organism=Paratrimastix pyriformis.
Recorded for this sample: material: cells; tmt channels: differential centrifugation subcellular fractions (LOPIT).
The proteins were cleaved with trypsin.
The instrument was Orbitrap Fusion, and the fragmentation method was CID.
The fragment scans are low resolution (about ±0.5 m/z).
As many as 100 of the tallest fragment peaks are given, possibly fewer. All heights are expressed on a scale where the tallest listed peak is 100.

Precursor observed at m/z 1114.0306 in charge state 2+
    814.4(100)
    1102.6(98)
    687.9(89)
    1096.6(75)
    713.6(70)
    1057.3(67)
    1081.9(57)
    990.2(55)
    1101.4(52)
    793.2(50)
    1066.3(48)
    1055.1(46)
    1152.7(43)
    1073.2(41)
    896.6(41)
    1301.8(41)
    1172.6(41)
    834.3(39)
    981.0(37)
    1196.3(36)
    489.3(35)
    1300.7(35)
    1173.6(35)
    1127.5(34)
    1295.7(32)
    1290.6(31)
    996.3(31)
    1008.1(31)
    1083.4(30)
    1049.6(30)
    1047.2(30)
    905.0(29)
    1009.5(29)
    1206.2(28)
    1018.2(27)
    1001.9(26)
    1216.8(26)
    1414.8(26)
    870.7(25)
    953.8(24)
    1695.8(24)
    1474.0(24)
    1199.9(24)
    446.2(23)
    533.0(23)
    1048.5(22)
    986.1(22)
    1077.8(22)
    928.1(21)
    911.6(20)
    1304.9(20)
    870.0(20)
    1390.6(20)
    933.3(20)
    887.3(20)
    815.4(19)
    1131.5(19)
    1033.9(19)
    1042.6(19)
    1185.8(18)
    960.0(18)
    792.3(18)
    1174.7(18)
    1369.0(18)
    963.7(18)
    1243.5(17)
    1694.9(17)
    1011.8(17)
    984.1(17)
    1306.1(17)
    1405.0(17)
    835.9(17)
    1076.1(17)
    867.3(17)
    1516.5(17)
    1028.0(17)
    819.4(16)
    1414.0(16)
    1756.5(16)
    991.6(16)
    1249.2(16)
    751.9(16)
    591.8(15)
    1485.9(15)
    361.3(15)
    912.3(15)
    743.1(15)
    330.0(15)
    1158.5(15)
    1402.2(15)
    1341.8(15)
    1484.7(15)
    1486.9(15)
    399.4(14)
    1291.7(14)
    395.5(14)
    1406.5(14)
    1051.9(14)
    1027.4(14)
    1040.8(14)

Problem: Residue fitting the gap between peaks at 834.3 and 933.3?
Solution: For a gap of 99.0, the match is valine (V), with residue mass 99.1.

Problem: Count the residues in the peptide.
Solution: Peptide length = 20 residues.

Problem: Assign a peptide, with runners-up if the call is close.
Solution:
* [Acetyl]-MQC[Carbamidomethyl]APIAIQAPAVM[Oxidation]PTGPC[Carbamidomethyl]R (99%)

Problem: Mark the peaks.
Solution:
  489.3 y_4
  533.0 b_4
  743.1 y_14++ or b_6
  814.4 b_7
  815.4 b_7 iso1
  834.3 y_7
  933.3 y_8
  963.7 y_18++
  1027.4 a_9 or y_19++
  1101.4 y_10
  1172.6 y_11
  1173.6 y_11 iso1
  1300.7 y_12
  1484.7 y_14
  1694.9 y_16

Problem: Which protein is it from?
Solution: Succinate-semialdehyde dehydrogenase, mitochondrial (PAPYR_1330, A0ABQ8UZC9), residues 1 to 20; it is shared, with other genes numbering 1.